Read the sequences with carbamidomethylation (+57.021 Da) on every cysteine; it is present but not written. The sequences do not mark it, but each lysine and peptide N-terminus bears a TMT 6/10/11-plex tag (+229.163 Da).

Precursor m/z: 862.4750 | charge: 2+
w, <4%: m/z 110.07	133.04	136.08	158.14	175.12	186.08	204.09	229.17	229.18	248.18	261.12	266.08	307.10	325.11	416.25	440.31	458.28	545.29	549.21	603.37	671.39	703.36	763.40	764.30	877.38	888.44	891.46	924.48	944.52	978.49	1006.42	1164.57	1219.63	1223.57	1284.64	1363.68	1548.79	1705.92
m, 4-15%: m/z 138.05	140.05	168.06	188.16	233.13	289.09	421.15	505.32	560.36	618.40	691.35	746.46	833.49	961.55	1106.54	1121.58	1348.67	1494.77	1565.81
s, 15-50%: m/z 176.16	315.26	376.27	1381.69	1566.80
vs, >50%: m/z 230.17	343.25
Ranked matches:
#1 LPYCQSQLEK - 0.99
Mods: only the fixed ones; Chemical formula: C71[13C]8H128N16[15N]2O22S; Explained intensity: 72%; Cleavages seen: 9 of 9; Organism: Nematostella vectensis; Neutral mass: 1722.935 Da; Order not fixed by the main ion series: none
Identified fragments: 133.04 -> immonium C(cam); 136.08 -> immonium Y; 230.17 -> whole tag; 233.13 -> internal PY-CO; 261.12 -> internal PY; 289.09 -> internal CQ; 315.26 -> a1; 343.25 -> b1; 376.27 -> y1; 421.15 -> internal PYC; 440.31 -> b2; 505.32 -> y2; 549.21 -> internal PYCQ; 603.37 -> b3; 618.40 -> y3; 691.35 -> y9^2; 746.46 -> y4; 763.40 -> b4; 764.30 -> internal PYCQSQ; 833.49 -> y5; 891.46 -> b5; 944.52 -> y6-NH3; 961.55 -> y6; 978.49 -> b6; 1106.54 -> b7; 1121.58 -> y7; 1219.63 -> b8; 1284.64 -> y8; 1348.67 -> b9; 1363.68 -> y9-H2O; 1381.69 -> y9

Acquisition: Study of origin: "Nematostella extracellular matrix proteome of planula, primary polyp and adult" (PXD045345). Material from Nematostella vectensis was analysed. The protease used was trypsin. Spectra were acquired on Q Exactive.